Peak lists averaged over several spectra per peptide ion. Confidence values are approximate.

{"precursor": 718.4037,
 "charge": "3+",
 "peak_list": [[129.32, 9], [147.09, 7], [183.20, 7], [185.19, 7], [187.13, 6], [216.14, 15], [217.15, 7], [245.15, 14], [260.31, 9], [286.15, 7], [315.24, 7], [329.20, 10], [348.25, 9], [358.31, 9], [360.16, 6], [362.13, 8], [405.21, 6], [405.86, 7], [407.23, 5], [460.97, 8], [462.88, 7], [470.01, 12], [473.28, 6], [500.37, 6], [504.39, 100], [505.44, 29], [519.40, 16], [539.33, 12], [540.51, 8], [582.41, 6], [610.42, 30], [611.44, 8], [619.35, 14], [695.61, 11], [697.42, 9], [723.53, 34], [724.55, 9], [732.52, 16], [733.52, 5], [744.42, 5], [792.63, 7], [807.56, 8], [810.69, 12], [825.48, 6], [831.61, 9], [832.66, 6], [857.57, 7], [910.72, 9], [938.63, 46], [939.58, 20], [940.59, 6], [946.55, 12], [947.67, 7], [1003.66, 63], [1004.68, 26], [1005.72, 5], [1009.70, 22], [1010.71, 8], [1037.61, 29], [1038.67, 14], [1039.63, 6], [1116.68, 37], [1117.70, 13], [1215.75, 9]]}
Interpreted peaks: 147.09 y1 +K, 260.31 y2 +I, 407.23 y3 +F, 504.39 y4 +P, 619.35 y5 +D, 732.52 y6 +L, 831.61 y7 +V, 946.55 y8 +D, 1003.66 y9 +G, 1116.68 y10 +I, 1215.75 y11 +V, 329.20 b3 +GRD, 539.33 b5 +PL, 610.42 b6 +A, 723.53 b7 +L, 405.86 b8^2 +S, 938.63 b9 +Q, 470.01 b9^2, 1037.61 b10 +V, 519.40 b10^2, 825.48 b16^2, 582.41 a6, 505.44 y4 isotope, 611.44 b6 isotope, 724.55 b7 isotope, 733.52 y6 isotope, 832.66 y7 isotope, 939.58 b9 isotope, 1004.68 y9 isotope, 1038.67 b10 isotope, 1117.70 y10 isotope
First choice: GRDPLALSQVIGDVLDPFIK
Estimated confidence: 99%
Modified residues: none | Backbone bonds with an ion: 16 of 19 | Stretches of unproven order: G1-D3, P4-L5

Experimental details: The sample material stems from Zea mays. For these spectra the fragmentation method was HCD. Fragment masses are of low resolution, good to about 0.5 m/z.